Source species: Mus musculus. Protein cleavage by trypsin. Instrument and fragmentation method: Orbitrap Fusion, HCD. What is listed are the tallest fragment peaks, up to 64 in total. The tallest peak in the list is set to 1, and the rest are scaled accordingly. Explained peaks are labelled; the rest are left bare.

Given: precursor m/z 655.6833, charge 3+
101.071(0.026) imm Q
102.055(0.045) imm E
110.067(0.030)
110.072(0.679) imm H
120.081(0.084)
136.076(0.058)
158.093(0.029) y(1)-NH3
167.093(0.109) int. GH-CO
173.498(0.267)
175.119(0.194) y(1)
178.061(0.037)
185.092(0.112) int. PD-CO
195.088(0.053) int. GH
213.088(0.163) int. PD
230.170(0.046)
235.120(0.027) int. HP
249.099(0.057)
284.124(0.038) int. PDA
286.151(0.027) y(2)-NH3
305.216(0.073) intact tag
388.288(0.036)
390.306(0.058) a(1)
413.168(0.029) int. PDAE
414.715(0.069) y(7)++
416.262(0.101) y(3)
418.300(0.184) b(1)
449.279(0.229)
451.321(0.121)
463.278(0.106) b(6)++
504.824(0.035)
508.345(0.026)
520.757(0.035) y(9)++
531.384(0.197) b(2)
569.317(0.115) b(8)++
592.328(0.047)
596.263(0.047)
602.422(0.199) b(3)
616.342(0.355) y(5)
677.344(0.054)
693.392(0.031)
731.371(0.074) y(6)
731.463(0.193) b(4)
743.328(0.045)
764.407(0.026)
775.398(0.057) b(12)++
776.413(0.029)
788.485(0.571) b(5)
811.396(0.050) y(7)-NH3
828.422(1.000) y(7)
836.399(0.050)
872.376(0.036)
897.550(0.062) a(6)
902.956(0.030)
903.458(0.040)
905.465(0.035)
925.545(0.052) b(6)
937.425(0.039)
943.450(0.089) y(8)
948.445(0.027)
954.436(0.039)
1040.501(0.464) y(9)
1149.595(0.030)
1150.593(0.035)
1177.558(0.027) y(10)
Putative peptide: (tmtpro)-LLAEGHPDPDAELQR (99%)
Formula: C79[13C]7H138N22[15N]2O28
Monoisotopic mass: 1964.0288 Da
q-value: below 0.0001
From protein: RNA-binding protein 25 (Rbm25, B2RY56)
Position in protein: 545-559
Protein's organism: Mus musculus
Measured neutral mass: 1964.028 Da